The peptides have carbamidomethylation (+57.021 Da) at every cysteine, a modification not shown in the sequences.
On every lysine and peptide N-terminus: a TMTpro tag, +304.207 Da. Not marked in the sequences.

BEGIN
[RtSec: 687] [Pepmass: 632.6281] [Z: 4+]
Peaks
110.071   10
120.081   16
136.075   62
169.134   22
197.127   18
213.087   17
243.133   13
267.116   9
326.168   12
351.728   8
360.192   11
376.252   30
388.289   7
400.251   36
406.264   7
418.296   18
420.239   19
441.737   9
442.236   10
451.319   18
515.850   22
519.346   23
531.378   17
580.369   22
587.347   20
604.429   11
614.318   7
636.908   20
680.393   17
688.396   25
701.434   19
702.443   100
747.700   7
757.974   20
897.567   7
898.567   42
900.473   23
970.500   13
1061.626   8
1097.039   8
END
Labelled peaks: 451.32 = y1, 515.85 = y3++, 580.37 = y4++, 636.91 = y5++, 701.43 = y6++, 757.97 = y7++, 376.25 = b1, 587.35 = b3, 688.40 = b4, 900.47 = b6, 326.17 = internal PDI, 120.08 = immonium F
Candidates: {"APNTPDILEIEFKK": 0.99}
Mods: only the fixed ones
Elemental formula: C98[13C]21H194N20[15N]6O32
Calculated monoisotopic mass: 2526.4879 Da
Order not fixed by the main ion series: P2-N3, P5-D6, F12-K13

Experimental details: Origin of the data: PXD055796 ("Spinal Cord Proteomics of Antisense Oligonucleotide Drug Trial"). The material is from Homo sapiens. Conditions of this sample: run type: fraction series; material: spinal cord tissue; extract: high-pH reversed-phase peptide fraction; fraction: 05. For digestion, trypsin was used. The instrument was Orbitrap Astral, and the fragmentation method was HCD.